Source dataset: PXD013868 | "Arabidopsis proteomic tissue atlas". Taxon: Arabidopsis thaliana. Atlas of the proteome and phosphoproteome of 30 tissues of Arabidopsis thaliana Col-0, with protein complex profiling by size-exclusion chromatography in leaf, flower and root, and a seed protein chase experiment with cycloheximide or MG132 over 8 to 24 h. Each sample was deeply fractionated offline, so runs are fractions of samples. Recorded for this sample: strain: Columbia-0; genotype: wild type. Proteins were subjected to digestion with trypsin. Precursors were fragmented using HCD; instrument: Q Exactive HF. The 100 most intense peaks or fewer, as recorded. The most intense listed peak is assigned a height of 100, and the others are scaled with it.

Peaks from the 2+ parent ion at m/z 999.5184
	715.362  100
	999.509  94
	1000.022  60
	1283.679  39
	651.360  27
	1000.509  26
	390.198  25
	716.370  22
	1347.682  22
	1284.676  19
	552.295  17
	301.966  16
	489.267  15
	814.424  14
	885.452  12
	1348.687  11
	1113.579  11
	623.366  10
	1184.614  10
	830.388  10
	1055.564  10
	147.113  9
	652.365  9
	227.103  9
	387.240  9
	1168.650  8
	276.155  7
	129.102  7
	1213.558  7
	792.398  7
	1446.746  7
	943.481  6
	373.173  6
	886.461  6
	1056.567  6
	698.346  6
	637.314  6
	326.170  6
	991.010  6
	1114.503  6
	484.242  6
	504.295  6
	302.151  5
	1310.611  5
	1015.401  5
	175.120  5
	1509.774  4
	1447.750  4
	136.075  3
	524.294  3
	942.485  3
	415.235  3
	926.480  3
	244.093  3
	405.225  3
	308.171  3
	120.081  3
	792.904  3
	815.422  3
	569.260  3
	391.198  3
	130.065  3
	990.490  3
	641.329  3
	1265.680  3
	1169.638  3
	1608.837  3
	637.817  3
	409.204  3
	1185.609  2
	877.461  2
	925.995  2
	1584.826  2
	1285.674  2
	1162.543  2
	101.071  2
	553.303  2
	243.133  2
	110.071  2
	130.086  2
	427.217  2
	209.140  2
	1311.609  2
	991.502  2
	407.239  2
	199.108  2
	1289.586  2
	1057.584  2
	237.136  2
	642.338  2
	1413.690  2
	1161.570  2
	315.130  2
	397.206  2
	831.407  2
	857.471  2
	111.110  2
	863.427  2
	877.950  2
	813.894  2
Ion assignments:
147.113,y1 +K
276.155,y2 +E
390.198,y3 +N
489.267,y4 +V
715.362,y6 +PE
830.388,y7 +D
943.481,y8 +I
1113.579,y10 +GI
1184.614,y11 +A
1347.682,y12 +Y
1446.746,y13 +V
792.398,y14^2+ +H
877.461,y16^2+ +GL
925.995,y17^2+ +P
302.151,b3 +FPG
415.235,b4 +L
552.295,b5 +H
651.360,b6 +V
814.424,b7 +Y
885.452,b8 +A
942.485,b9 +G
1055.564,b10 +I
1168.650,b11 +I
1283.679,b12 +D
1509.774,b14 +PE
1608.837,b15 +V
129.102,y1-H2O
130.086,y1-NH3
373.173,y3-NH3
1265.680,b12-H2O
387.240,a4
524.294,a5
623.366,a6
857.471,a8
991.010,parent-NH3^2+
199.108,int PE-CO
209.140,int HV-CO
227.103,int PE
237.136,int HV
244.093,int NE
308.171,int GLH
326.170,int IDP
391.198,int VYAG
405.225,int PGLH
407.239,int GLHV
504.295,int PGLHV
569.260,int PEVNE
110.071,imm. H
120.081,imm. F
136.075,imm. Y
553.303,b5 M+1
652.365,b6 M+1
716.370,y6 M+1
792.904,y14^2+ M+1
815.422,b7 M+1
886.461,b8 M+1
1056.567,b10 M+1
1185.609,y11 M+1
1284.676,b12 M+1
1285.674,b12 M+2
1348.687,y12 M+1
1447.750,y13 M+1
Best hit: FPGLHVYAGIIDPEVNEK - 0.99
Elemental formula: C93H140N22O27
Share of listed intensity explained: 65%
Bond coverage: 16 of 17
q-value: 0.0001
Neutral mass: 1997.022 Da